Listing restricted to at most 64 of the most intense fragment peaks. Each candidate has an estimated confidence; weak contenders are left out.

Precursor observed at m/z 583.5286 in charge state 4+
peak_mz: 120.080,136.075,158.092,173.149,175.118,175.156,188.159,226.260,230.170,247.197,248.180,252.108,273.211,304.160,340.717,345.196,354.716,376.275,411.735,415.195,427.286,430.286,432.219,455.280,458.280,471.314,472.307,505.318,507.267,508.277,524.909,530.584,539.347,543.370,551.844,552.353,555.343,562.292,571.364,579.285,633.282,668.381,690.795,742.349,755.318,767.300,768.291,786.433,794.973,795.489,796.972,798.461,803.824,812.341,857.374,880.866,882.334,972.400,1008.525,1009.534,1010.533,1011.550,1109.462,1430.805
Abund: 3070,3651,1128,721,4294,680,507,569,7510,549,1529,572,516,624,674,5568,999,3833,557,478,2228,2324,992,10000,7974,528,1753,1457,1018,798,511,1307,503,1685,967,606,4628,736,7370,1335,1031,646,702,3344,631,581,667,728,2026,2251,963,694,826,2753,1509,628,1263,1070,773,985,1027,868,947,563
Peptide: (tmt)-DLLHNEDRHDDYFQER [0.99]
Formula: C97[13C]4H148N29[15N]O34; Error: -1.1 ppm; Matched intensity: 57%; Organism: Homo sapiens; Neutral mass: 2330.085 Da; Order not fixed by the main ion series: none
Assignments: 175.12 y1, 304.16 y2, 432.22 y3, 579.29 y4, 742.35 y5, 857.37 y6, 972.40 y7, 1109.46 y8, 633.28 y9 2+, 690.80 y10 2+, 755.32 y11 2+, 812.34 y12 2+, 880.87 y13 2+, 345.20 b1, 458.28 b2, 571.36 b3, 354.72 b4 2+, 411.74 b5 2+, 530.58 b11 3+, 158.09 y1-NH3, 415.20 y3-NH3, 803.82 y12-NH3 2+, 430.29 a2, 543.37 a3, 252.11 int. HN, 120.08 imm F, 136.08 imm Y, 230.17 tag ion

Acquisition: The sample originates from Homo sapiens. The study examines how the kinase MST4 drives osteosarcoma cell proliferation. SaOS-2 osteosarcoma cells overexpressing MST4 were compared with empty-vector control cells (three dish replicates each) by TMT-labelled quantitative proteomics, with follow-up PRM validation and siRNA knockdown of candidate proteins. Recorded for this sample: strain: SaOS-2; material: osteosarcoma cells; tmt mix: MST4 overexpression and empty vector control, three replicates each. Enzyme: trypsin. Instrument = Orbitrap Fusion; fragmentation = HCD.